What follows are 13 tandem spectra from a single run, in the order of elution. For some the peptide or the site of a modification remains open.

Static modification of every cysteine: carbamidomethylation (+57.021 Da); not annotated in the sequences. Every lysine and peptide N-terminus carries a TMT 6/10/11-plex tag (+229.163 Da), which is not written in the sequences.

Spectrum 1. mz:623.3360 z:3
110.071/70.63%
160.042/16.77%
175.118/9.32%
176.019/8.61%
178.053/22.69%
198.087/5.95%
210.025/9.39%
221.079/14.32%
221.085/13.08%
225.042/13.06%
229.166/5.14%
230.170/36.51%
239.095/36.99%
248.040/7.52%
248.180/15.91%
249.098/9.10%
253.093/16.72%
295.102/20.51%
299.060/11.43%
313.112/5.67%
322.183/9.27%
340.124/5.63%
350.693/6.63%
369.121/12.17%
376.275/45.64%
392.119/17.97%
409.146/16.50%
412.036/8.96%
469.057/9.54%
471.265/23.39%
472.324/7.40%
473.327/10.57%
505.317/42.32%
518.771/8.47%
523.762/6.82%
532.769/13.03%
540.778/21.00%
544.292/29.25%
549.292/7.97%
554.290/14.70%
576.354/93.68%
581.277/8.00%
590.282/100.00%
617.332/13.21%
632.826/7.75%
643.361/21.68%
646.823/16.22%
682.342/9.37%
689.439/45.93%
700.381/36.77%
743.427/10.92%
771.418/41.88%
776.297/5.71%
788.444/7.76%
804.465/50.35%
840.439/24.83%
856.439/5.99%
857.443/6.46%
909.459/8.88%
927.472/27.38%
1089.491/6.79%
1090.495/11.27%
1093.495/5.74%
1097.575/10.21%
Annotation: 376.275 [y1] | 505.317 [y2] | 576.354 [y3] | 689.439 [y4] | 804.465 [y5] | 471.265 [y6++] | 1097.575 [y8] | 549.292 [y8++] | 544.292 [b3] | 643.361 [b4] | 700.381 [b5] | 771.418 [b6] | 840.439 [b7] | 927.472 [b8] | 532.769 [b9++] | 590.282 [b10++] | 646.823 [b11++] | 682.342 [b12++] | 540.778 [y8-NH3++] | 909.459 [b8-H2O] | 523.762 [b9-H2O++] | 581.277 [b10-H2O++] | 743.427 [a6] | 617.332 [precursor-H2O+++] | 198.087 [int GAS[Dehydrated]] | 253.093 [int HD] | 340.124 [int SHD] | 409.146 [int S[Dehydrated]SHD] | 110.071 [immonium H] | 230.170 [cleaved tag]
Proposed peptide: ANEVGAS[Dehydrated]SHDIAEK (likely, 65%); or ANEVGASS[Dehydrated]HDIAEK (unlikely, 25%)
These differ only in where the modification sits.
Precursor neutral mass: 1866.986 Da

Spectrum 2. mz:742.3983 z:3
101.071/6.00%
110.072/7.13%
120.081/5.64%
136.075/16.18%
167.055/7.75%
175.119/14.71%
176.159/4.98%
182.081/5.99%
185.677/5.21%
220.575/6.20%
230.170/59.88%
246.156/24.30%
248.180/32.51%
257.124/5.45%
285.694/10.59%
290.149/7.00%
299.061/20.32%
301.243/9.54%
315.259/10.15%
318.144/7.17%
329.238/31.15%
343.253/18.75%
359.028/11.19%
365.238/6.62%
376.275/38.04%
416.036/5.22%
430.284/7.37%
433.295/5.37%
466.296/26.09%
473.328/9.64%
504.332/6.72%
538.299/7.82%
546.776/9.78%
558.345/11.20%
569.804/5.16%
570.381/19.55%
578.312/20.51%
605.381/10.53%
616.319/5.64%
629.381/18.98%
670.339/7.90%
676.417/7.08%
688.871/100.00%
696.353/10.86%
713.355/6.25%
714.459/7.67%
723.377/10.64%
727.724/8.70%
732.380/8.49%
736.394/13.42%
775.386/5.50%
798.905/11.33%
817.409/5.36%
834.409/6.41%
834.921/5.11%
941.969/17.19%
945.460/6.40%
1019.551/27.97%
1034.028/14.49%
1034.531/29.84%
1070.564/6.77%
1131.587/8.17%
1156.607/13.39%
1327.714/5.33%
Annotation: 376.275 [y1] | 504.332 [y2] | 605.381 [y3] | 676.417 [y4] | 578.312 [y9++] | 798.905 [y13++] | 941.969 [y16++] | 343.253 [b1] | 430.284 [b2] | 558.345 [b3] | 629.381 [b4] | 1070.564 [b8] | 569.804 [y9-NH3++] | 315.259 [a1] | 736.394 [precursor-H2O+++] | 101.071 [immonium Q] | 230.170 [cleaved tag]
Proposed peptide: ISQAPTQDAVESAATQK with a sodium ion in place of a proton (+21.982 Da); the site is not settled (probable, 90%)
Precursor neutral mass: 2224.173 Da

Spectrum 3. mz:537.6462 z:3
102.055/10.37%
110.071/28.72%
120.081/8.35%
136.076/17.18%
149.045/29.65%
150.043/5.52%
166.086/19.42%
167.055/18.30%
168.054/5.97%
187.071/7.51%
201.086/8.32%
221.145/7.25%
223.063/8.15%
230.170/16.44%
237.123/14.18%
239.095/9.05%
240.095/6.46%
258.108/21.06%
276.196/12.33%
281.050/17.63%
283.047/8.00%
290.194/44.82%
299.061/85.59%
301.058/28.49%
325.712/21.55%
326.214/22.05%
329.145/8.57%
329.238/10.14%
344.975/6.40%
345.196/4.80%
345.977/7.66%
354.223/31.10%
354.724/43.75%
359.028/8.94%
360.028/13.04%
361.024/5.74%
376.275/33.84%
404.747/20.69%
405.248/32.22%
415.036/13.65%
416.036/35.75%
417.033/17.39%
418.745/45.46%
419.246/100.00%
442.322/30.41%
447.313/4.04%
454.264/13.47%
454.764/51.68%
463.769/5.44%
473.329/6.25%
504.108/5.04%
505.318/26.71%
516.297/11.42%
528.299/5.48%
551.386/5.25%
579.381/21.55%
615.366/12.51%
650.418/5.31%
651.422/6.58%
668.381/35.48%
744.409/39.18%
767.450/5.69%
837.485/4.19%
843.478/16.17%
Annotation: 376.275 [y1] | 505.318 [y2] | 668.381 [y3] | 767.450 [y4] | 516.297 [b4] | 615.366 [b5] | 744.409 [b6] | 843.478 [b7] | 102.055 [immonium E] | 136.076 [immonium Y] | 230.170 [cleaved tag]
Proposed peptide: TAGGVEVVYEK picked at isotope +1 (confident, 99%)
Molecular formula: C67[13C]8H122N14[15N]2O22 | Explained intensity: 18% | Cleavages seen: 7 of 10 | Precursor neutral mass: 1609.917 Da (M+1 peak) | Residues whose order the peaks leave open: T1-G4

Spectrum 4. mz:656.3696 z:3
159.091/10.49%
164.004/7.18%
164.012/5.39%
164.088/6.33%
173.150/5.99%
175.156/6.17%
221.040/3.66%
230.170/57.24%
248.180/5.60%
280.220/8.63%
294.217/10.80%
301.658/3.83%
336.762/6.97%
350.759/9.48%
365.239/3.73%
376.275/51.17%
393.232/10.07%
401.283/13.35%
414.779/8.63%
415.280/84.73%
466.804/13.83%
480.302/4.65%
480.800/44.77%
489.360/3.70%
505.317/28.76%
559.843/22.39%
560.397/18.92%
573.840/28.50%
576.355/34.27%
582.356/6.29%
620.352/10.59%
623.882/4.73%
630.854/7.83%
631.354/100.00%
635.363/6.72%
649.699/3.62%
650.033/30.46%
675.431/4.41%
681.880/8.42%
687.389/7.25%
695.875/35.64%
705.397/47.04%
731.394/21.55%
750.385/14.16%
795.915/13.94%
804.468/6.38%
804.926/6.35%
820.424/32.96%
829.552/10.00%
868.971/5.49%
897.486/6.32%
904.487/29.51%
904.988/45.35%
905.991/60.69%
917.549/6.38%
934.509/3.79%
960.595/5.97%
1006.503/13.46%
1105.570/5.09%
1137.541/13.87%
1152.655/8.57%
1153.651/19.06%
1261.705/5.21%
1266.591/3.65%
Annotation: 376.275 [y1] | 505.317 [y2] | 576.355 [y3] | 705.397 [y4] | 820.424 [y5] | 1006.503 [y6] | 1137.541 [y7] | 1266.591 [y8] | 294.217 [b1++] | 350.759 [b2++] | 829.552 [b3] | 415.280 [b3++] | 960.595 [b4] | 480.800 [b4++] | 573.840 [b5++] | 1261.705 [b6] | 631.354 [b6++] | 695.875 [b7++] | 731.394 [b8++] | 795.915 [b9++] | 687.389 [y4-H2O] | 650.033 [precursor-H2O+++] | 159.091 [immonium W] | 230.170 [cleaved tag]
Proposed peptide: KLEMWDEAEK picked at isotope +1 (confident, 99%)
Molecular formula: C80[13C]12H147N16[15N]3O25S | Explained intensity: 62% | Cleavages seen: 9 of 9 | Precursor neutral mass: 1966.087 Da (M+1 peak) | Residues whose order the peaks leave open: none

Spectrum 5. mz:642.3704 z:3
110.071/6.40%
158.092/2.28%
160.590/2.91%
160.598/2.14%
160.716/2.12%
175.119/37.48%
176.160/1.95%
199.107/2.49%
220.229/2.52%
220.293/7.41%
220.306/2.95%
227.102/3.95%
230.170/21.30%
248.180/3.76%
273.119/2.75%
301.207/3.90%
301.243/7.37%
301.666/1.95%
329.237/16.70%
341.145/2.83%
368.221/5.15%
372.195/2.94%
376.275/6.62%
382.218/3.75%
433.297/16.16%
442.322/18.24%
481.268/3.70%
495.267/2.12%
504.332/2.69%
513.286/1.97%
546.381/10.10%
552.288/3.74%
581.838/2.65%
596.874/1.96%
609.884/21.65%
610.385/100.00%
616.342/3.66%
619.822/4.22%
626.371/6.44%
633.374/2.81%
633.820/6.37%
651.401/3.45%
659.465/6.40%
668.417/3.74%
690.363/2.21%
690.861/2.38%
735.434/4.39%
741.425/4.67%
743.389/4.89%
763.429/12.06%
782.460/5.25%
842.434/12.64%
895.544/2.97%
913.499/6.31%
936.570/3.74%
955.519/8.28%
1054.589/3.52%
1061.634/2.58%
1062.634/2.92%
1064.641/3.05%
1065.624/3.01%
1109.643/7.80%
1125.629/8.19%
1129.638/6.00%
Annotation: 376.275 [y1] | 433.297 [y2] | 546.381 [y3] | 659.465 [y4] | 936.570 [y7] | 581.838 [y9++] | 513.286 [b3] | 626.371 [b4] | 763.429 [b5] | 382.218 [b5++] | 495.267 [b7++] | 552.288 [b9++] | 633.820 [b10++] | 690.363 [b11++] | 735.434 [a5] | 110.071 [immonium H] | 230.170 [cleaved tag] | 690.861 [b11++ isotope]
Proposed peptide: Q[Ammonia-loss]TALHPEGGYLLGK (likely, 70%)
Precursor neutral mass: 1924.089 Da

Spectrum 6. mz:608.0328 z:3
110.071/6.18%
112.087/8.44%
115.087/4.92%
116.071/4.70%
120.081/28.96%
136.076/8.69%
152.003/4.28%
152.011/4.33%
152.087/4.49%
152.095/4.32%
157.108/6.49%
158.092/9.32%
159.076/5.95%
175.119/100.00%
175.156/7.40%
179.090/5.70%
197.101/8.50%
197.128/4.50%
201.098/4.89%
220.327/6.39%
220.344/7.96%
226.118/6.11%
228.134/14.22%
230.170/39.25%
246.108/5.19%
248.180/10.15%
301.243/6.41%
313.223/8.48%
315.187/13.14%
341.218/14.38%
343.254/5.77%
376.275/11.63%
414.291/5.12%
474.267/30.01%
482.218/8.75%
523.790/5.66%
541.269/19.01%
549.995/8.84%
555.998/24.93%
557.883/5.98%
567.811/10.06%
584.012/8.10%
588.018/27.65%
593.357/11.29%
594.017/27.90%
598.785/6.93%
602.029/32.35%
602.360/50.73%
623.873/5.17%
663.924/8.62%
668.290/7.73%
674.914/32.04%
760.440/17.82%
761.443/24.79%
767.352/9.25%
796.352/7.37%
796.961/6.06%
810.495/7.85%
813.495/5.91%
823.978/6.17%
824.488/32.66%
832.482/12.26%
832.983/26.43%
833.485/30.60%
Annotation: nothing assigned
Proposed peptide: unknown
Precursor neutral mass: 1821.077 Da

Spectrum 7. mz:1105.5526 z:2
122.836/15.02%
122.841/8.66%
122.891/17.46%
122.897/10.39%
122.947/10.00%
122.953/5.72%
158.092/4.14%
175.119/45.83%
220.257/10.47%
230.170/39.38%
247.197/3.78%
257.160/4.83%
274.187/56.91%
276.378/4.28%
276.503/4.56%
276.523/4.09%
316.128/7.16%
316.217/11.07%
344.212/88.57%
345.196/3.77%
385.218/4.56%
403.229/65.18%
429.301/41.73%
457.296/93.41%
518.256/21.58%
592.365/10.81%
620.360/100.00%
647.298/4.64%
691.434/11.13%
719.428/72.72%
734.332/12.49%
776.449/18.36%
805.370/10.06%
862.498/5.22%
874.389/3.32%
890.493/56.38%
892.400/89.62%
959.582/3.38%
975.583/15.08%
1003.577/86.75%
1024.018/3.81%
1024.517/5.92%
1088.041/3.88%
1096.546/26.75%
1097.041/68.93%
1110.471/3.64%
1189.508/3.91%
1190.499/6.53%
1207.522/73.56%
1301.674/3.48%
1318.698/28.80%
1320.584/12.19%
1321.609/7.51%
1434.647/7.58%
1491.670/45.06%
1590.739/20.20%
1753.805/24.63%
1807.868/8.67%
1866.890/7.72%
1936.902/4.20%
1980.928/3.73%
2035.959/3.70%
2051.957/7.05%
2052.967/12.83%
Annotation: 175.119 [y1] | 274.187 [y2] | 403.229 [y3] | 518.256 [y4] | 647.298 [y5] | 734.332 [y6] | 805.370 [y7] | 892.400 [y8] | 1110.471 [y9] | 1207.522 [y10] | 1434.647 [y12] | 1491.670 [y13] | 1590.739 [y14] | 1753.805 [y15] | 1866.890 [y16] | 344.212 [b1] | 457.296 [b2] | 620.360 [b3] | 719.428 [b4] | 776.449 [b5] | 890.493 [b6] | 1003.577 [b7] | 1318.698 [b9] | 1807.868 [b14] | 1936.902 [b15] | 158.092 [y1-NH3] | 257.160 [y2-NH3] | 385.218 [y3-H2O] | 874.389 [y8-H2O] | 1189.508 [y10-H2O] | 1190.499 [y10-NH3] | 1301.674 [b9-NH3] | 316.217 [a1] | 429.301 [a2] | 592.365 [a3] | 691.434 [a4] | 862.498 [a6] | 975.583 [a7] | 1096.546 [precursor-H2O++] | 1097.041 [precursor-NH3++] | 316.128 [int PW[Dioxidation]] | 230.170 [cleaved tag]
Proposed peptide: NIYVGNLPW[Dioxidation]SASEDEVR (probable, 90%)
Molecular formula: C94[13C]4H149N24[15N]O33 | Explained intensity: 89% | Cleavages seen: 16 of 16 | Precursor neutral mass: 2209.091 Da | Residues whose order the peaks leave open: none

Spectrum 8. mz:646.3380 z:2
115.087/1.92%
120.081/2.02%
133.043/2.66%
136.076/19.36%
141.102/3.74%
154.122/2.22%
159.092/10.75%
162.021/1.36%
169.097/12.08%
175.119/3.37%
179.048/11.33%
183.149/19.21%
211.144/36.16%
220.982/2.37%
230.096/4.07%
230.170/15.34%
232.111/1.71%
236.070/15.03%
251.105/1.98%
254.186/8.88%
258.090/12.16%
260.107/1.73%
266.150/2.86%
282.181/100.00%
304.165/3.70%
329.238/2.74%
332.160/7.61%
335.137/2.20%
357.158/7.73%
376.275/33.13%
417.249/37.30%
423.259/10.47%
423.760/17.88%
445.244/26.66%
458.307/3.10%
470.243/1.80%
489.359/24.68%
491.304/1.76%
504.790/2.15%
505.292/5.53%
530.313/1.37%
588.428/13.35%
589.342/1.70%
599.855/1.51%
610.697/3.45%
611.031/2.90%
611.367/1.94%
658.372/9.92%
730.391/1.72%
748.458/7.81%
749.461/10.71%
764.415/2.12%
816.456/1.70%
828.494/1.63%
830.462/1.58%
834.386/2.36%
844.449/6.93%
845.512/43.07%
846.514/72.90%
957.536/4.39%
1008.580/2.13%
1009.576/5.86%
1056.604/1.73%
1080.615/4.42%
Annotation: 179.048 [y1] | 236.070 [y2] | 335.137 [y3] | 329.238 [b1] | 530.313 [b3] | 658.372 [b4] | 844.449 [b5] | 957.536 [b6] | 1056.604 [b7] | 816.456 [a5] | 133.043 [immonium C(cam)] | 159.092 [immonium W] | 230.170 [cleaved tag]
Proposed peptide: VSNQWLVGC (probable, 85%)
Molecular formula: C54[13C]4H91N14[15N]O16S | Explained intensity: 13% | Cleavages seen: 7 of 8 | Precursor neutral mass: 1290.661 Da | Residues whose order the peaks leave open: S2-N3

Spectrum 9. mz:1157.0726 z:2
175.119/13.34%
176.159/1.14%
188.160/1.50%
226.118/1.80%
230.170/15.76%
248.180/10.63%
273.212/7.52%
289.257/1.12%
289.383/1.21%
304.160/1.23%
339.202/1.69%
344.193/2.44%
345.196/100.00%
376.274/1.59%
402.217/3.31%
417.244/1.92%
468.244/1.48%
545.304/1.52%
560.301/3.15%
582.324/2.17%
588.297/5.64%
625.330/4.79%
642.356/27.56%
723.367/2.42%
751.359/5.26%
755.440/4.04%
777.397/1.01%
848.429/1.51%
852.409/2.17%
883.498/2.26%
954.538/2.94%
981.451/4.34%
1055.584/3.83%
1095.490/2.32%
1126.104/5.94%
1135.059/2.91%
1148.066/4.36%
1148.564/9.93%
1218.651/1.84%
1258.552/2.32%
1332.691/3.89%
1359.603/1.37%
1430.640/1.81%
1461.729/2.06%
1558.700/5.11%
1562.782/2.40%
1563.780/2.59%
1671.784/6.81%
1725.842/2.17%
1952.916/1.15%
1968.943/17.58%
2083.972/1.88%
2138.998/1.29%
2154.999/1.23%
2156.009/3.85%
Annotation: 175.119 [y1] | 304.160 [y2] | 417.244 [y3] | 545.304 [y5] | 642.356 [y6] | 755.440 [y7] | 883.498 [y8] | 954.538 [y9] | 1055.584 [y10] | 1218.651 [y11] | 1332.691 [y12] | 1461.729 [y13] | 1562.782 [y14] | 1725.842 [y15] | 1968.943 [y17] | 345.196 [b1] | 402.217 [b2] | 588.297 [b3] | 751.359 [b4] | 852.409 [b5] | 981.451 [b6] | 1095.490 [b7] | 1258.552 [b8] | 1359.603 [b9] | 1430.640 [b10] | 1558.700 [b11] | 1671.784 [b12] | 625.330 [y6-NH3] | 560.301 [a3] | 723.367 [a4] | 1148.066 [precursor-H2O++] | 1148.564 [precursor-NH3++] | 226.118 [int PGA] | 339.202 [int QIP] | 468.244 [int PGALE] | 230.170 [cleaved tag] | 1563.780 [y14 isotope]
Proposed peptide: N[Deamidated]GWYTENYTAQIPGALER (confident, 99%)
Molecular formula: C101[13C]4H154N25[15N]O33 | Explained intensity: 85% | Cleavages seen: 16 of 17 | Precursor neutral mass: 2312.131 Da | Residues whose order the peaks leave open: G14-A15

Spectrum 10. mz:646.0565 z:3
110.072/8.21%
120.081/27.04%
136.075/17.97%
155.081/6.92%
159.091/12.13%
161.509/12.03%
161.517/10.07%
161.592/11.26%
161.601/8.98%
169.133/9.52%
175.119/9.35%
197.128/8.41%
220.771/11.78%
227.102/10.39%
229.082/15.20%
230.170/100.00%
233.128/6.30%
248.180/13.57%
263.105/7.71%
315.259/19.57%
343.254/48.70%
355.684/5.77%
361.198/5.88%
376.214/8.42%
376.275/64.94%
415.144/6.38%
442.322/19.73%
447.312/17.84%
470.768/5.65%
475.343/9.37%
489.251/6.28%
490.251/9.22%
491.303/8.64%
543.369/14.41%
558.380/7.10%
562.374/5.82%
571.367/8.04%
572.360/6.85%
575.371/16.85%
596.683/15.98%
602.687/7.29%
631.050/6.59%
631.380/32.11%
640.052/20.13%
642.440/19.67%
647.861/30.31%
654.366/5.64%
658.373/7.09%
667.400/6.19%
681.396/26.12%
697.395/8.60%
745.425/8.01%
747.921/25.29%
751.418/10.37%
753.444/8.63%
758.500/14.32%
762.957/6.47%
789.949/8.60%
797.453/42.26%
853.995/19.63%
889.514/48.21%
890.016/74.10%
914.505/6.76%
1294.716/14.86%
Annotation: 376.275 [y1] | 447.312 [y2] | 575.371 [y3] | 470.768 [y6++] | 1294.716 [y10] | 647.861 [y10++] | 697.395 [y11++] | 747.921 [y12++] | 797.453 [y13++] | 343.254 [b1] | 442.322 [b2] | 543.369 [b3] | 642.440 [b4] | 315.259 [a1] | 640.052 [precursor-H2O+++] | 230.170 [cleaved tag]
Proposed peptide: LVTVPVGTTLEQAK and a sodium ion in place of a proton (+21.982 Da), position not fixed by the fragments (probable, 90%)
Precursor neutral mass: 1935.148 Da

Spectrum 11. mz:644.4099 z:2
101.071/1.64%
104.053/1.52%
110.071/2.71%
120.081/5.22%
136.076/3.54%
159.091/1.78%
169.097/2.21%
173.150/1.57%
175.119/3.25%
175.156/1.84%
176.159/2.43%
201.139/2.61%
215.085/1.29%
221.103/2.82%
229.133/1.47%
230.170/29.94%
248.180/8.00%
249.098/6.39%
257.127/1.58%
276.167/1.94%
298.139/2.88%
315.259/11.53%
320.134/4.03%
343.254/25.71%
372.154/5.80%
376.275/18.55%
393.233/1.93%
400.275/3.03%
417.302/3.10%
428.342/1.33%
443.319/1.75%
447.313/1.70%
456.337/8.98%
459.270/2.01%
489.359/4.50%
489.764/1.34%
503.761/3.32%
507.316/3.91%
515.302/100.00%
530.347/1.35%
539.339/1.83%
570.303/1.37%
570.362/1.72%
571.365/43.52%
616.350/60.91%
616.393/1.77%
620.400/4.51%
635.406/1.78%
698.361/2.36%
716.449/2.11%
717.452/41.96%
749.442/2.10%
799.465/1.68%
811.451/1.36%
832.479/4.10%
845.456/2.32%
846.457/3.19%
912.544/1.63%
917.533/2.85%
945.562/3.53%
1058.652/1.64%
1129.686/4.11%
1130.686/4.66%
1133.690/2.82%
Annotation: 376.275 [y1] | 489.359 [y2] | 620.400 [y3] | 717.452 [y4] | 832.479 [y5] | 945.562 [y6] | 343.254 [b1] | 456.337 [b2] | 571.365 [b3] | 912.544 [b6] | 315.259 [a1] | 428.342 [a2] | 635.406 [precursor-H2O++] | 104.053 [immonium M] | 230.170 [cleaved tag]
Proposed peptide: LLDPMLK (confident, 99%)
Molecular formula: C54[13C]8H108N10[15N]2O14S | Explained intensity: 41% | Cleavages seen: 6 of 6 | Precursor neutral mass: 1286.805 Da | Residues whose order the peaks leave open: none

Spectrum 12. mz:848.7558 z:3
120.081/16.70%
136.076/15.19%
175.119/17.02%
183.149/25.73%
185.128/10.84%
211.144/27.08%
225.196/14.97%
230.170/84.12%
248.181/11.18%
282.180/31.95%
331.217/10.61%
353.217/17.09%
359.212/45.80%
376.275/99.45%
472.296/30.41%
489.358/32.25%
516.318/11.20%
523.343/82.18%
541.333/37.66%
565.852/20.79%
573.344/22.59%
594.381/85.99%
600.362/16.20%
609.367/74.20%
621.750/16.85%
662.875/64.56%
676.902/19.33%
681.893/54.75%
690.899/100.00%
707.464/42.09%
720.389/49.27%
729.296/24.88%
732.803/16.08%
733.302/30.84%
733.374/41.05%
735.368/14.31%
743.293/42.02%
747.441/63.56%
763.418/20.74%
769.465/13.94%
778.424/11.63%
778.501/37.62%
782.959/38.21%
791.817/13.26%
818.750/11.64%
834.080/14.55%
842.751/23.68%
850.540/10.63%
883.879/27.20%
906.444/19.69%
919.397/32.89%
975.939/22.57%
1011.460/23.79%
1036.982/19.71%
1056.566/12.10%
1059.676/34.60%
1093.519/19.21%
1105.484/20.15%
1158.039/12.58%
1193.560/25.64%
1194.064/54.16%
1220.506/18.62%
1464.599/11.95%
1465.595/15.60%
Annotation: nothing assigned
Proposed peptide: no confident match
Precursor neutral mass: 2543.246 Da

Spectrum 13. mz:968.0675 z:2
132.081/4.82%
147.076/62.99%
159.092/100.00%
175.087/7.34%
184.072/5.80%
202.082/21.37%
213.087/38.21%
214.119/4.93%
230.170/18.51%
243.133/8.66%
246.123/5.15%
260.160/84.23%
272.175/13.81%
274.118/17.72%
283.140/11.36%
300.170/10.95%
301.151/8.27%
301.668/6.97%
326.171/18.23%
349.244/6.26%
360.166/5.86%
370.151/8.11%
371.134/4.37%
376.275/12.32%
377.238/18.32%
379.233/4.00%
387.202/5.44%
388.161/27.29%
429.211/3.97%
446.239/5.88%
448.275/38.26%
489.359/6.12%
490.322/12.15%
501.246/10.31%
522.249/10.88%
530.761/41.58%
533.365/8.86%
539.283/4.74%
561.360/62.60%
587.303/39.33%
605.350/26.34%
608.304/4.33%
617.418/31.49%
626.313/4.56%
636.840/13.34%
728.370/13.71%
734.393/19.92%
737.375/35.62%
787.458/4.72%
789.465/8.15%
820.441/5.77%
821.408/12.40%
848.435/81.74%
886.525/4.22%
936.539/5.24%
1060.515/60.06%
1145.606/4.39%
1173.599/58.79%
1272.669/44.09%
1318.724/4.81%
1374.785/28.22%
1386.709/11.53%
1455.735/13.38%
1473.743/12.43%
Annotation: 376.275 [y1] | 489.359 [y2] | 617.418 [y4] | 789.465 [y6] | 936.539 [y7] | 1374.785 [y11] | 377.238 [b1] | 448.275 [b2] | 561.360 [b3] | 787.458 [b5] | 886.525 [b6] | 1318.724 [b10] | 349.244 [a1] | 533.365 [a3] | 230.170 [cleaved tag]
Proposed peptide: FAIPEVIFGN[Deamidated]GAIK (probable, 90%)
Molecular formula: C87[13C]8H149N17[15N]2O23 | Explained intensity: 20% | Cleavages seen: 10 of 13 | Precursor neutral mass: 1934.120 Da | Residues whose order the peaks leave open: P4-E5, G9-N10, G11-A12

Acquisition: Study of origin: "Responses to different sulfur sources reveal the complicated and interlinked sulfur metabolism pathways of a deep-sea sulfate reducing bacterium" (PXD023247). The sample analysed here came from Oceanidesulfovibrio marinus. Experimental condition: run type: fraction series; strain: CS1; material: cells. For digestion, trypsin was used. Run on Q Exactive Plus, fragmented with HCD.